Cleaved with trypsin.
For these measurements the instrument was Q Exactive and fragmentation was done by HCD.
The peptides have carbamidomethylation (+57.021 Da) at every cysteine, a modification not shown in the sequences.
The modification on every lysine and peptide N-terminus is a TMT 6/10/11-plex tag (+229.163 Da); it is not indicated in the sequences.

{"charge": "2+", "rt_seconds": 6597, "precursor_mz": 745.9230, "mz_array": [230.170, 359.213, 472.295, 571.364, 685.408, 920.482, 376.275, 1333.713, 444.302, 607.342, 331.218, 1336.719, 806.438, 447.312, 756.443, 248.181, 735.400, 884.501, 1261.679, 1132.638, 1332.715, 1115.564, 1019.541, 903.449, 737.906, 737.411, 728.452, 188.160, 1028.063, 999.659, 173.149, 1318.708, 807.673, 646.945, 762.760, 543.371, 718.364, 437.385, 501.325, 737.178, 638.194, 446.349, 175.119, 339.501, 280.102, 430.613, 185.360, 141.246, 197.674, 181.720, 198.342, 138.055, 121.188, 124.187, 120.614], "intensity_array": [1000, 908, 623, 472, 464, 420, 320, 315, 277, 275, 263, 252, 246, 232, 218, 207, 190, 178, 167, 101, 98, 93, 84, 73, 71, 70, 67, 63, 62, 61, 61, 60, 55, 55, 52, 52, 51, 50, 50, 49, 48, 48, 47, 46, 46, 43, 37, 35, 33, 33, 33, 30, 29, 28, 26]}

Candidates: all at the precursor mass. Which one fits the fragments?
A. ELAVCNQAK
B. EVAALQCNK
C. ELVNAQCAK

Candidate C. b and y ions matched to peaks: 7 for A, 4 for B and 15 for C.

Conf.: 99%
Labelled peaks: 230.17 cleaved tag, 331.22 a1, 359.21 b1, 376.28 y1, 444.30 a2, 447.31 y2, 472.30 b2, 543.37 a3, 571.36 b3, 607.34 y3, 685.41 b4, 728.45 a5, 735.40 y4, 737.41 precursor-NH3++, 737.91 precursor-NH3++ iso1, 756.44 b5, 806.44 y5, 884.50 b6, 903.45 y6-NH3, 920.48 y6, 1019.54 y7, 1115.56 b8, 1132.64 y8